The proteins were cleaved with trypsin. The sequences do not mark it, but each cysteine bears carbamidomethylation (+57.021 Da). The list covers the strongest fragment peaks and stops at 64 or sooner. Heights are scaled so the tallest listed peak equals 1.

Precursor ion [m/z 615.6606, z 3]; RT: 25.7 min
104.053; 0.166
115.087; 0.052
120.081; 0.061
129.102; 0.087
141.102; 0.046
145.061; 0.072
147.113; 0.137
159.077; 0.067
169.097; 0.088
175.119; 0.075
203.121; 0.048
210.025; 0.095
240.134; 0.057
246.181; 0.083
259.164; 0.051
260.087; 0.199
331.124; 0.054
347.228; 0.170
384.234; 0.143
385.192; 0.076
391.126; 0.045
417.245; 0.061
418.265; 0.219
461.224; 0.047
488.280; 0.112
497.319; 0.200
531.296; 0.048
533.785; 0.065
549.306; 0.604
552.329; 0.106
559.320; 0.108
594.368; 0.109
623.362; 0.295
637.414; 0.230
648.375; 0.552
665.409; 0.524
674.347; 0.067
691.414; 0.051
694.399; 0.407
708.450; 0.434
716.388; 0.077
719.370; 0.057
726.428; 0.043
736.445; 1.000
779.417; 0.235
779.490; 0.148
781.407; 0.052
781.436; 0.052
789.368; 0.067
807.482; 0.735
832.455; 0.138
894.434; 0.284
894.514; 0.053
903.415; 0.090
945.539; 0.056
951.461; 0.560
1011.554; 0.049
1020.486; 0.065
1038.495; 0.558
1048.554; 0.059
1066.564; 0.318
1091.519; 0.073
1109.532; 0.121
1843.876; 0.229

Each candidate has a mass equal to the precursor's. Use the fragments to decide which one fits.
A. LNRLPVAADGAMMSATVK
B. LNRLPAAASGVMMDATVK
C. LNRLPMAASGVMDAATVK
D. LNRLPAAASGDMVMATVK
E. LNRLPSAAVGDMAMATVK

Candidate D. Compare the matched b and y ions: 7 for A, 15 for B, 8 for C, 20 for D and 8 for E.

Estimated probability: 99%
Ion assignments: 104.05 [immonium M]; 129.10 [y1-H2O+]; 141.10 [int PA-CO]; 145.06 [int SG]; 147.11 [y1+]; 159.08 [int AS]; 169.10 [int PA]; 240.13 [int PAA]; 246.18 [y2+]; 260.09 [int SGD]; 331.12 [int ASGD]; 347.23 [y3+]; 384.23 [b3+]; 391.13 [int SGDM]; 418.27 [y4+]; 497.32 [b4+]; 531.30 [y5-H2O+]; 533.79 [b11++]; 549.31 [y5+]; 594.37 [b5+]; 637.41 [a6+]; 648.38 [y6+]; 665.41 [b6+]; 708.45 [a7+]; 736.45 [b7+]; 779.42 [y7+]; 779.49 [a8+]; 807.48 [b8+]; 894.43 [y8+]; 894.51 [b9+]; 951.46 [y9+]; 1020.49 [y10-H2O+]; 1038.50 [y10+]; 1048.55 [b11-H2O+]; 1066.56 [b11+]; 1091.52 [y11-H2O+]; 1109.53 [y11+]
Probably co-isolated: ILEHPELLNDDAAIER (3+), giving 175.12 [y1+]; 417.25 [y3+]; 488.28 [y4+]; 559.32 [y5+]; 674.35 [y6+]; 719.37 [b6+]; 789.37 [y7+]; 832.46 [b7+]; 903.42 [y8+]; 945.54 [b8+]